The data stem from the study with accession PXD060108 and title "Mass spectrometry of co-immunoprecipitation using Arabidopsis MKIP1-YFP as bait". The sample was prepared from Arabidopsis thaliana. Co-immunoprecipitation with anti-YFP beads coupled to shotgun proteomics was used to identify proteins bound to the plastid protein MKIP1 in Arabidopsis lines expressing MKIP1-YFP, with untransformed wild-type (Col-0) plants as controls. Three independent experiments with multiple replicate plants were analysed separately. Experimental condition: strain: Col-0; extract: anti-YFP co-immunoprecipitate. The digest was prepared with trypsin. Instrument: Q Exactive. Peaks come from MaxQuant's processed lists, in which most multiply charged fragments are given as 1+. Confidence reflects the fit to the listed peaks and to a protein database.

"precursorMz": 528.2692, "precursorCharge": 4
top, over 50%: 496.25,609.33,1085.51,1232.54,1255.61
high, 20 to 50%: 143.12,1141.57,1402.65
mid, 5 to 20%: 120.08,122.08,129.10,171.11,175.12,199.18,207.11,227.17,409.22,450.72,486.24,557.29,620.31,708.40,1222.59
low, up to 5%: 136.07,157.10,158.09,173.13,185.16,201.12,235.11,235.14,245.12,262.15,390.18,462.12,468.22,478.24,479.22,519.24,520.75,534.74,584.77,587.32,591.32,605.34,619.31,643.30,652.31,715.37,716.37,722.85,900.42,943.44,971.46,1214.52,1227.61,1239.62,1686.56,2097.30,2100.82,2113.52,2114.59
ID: GLPSIHHVNDANM[Oxidation]VISFSR, very high, 99%
Chemical formula: C91H144N28O28S
Error: +2.4 ppm
Share of listed intensity explained: 60%
Precursor neutral mass: 2109.048 Da
Order taken from the database: G1-L2, P3-H6, H7-A11
Interpreted peaks: y1 at 175.12; y2 at 262.15; y3 at 409.22; y4 at 496.25; y5 at 609.33; y6 at 708.40; b2 at 171.11; b6 at 605.34; b11 at 1141.57; b12 at 1255.61; b13 at 1402.65; b13+++ at 468.22; y1-NH3 at 158.09; y2-NH3 at 245.12; y4-H2O at 478.24; y4-NH3 at 479.22; y5-H2O at 591.32; b12-H2O++ at 619.31; a2 at 143.12; a12 at 1227.61; int. SI-CO at 173.13; int. SI at 201.12; int. SF-CO at 207.11; int. SF at 235.11; imm. F at 120.08